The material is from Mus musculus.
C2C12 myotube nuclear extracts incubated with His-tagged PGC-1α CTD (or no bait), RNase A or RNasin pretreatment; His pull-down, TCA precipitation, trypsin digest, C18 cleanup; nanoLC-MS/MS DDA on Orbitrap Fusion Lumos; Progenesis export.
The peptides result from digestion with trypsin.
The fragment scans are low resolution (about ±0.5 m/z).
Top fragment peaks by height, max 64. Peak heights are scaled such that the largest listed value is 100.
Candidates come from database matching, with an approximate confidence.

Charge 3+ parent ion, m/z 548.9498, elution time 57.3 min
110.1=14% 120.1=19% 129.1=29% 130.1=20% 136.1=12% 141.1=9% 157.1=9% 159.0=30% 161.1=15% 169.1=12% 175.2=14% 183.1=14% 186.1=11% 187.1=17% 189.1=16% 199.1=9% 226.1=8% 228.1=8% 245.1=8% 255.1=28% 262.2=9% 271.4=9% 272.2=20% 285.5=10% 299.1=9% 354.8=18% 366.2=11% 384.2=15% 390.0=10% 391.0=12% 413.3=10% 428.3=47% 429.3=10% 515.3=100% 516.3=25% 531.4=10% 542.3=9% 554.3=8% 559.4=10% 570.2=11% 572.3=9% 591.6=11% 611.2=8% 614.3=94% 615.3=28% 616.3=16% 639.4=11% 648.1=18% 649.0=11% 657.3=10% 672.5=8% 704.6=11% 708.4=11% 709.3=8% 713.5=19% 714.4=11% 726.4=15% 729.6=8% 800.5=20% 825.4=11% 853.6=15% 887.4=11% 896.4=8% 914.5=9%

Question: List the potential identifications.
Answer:
#1 TSPAGGTWSSVVSGVPR	confident

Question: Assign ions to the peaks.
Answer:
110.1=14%[?] 120.1=19%[?] 129.1=29%[?] 130.1=20%[?] 136.1=12%[?] 141.1=9%[?] 157.1=9%[?] 159.0=30%[imm. W] 161.1=15%[a2] 169.1=12%[?] 175.2=14%[y1] 183.1=14%[?] 186.1=11%[?] 187.1=17%[?] 189.1=16%[b2] 199.1=9%[?] 226.1=8%[?] 228.1=8%[?] 245.1=8%[?] 255.1=28%[y2-NH3] 262.2=9%[?] 271.4=9%[?] 272.2=20%[y2] 285.5=10%[?] 299.1=9%[?] 354.8=18%[?] 366.2=11%[?] 384.2=15%[?] 390.0=10%[?] 391.0=12%[?] 413.3=10%[?] 428.3=47%[y4] 429.3=10%[y4+i] 515.3=100%[y5] 516.3=25%[?] 531.4=10%[?] 542.3=9%[?] 554.3=8%[b7-H2O] 559.4=10%[?] 570.2=11%[?] 572.3=9%[b7] 591.6=11%[?] 611.2=8%[?] 614.3=94%[y6] 615.3=28%[y6+i] 616.3=16%[?] 639.4=11%[?] 648.1=18%[?] 649.0=11%[?] 657.3=10%[?] 672.5=8%[?] 704.6=11%[?] 708.4=11%[?] 709.3=8%[?] 713.5=19%[y7] 714.4=11%[y7+i] 726.4=15%[?] 729.6=8%[?] 800.5=20%[y8] 825.4=11%[?] 853.6=15%[?] 887.4=11%[y9] 896.4=8%[?] 914.5=9%[b10-H2O]

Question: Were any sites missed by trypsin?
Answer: None present.

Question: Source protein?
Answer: Ataxin-2 (Atxn2, O70305), residues 635 to 651.